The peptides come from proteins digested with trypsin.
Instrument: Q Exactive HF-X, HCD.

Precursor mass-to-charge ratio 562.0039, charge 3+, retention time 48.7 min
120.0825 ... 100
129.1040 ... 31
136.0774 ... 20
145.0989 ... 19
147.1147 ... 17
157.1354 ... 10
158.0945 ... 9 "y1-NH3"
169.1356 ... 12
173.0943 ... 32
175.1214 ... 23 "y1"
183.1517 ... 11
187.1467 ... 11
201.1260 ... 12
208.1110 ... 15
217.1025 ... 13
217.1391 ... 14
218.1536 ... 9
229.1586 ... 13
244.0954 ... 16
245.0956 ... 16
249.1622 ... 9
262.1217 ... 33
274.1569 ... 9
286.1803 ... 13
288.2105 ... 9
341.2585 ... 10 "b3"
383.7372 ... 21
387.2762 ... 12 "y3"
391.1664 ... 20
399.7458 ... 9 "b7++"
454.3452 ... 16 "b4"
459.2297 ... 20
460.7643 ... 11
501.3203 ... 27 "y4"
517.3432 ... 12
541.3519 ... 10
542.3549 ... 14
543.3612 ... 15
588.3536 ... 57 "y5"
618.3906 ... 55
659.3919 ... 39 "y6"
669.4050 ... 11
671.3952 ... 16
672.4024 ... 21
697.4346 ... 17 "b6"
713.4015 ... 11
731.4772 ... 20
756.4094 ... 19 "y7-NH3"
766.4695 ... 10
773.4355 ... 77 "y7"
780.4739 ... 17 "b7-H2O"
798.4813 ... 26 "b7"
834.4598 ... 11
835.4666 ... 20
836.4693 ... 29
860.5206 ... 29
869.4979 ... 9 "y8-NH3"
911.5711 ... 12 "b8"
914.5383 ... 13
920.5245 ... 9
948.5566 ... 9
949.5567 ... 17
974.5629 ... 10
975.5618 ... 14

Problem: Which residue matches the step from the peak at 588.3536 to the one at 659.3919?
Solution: Peak-to-peak difference 71.0383; matches alanine (A), residue mass 71.0371.

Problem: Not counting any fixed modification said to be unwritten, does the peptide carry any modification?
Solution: No, none to report.

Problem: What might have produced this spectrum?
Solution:
* KVLIQDTLNASNVLR, 0.99
Further peaks fit a co-eluting peptide: FNEITASLVK [z=2] - y1 147.1147, b2 262.1217, b3 391.1664, y5 517.3432, y6 618.3906, y7 731.4772, y8 860.5206, y9 974.5629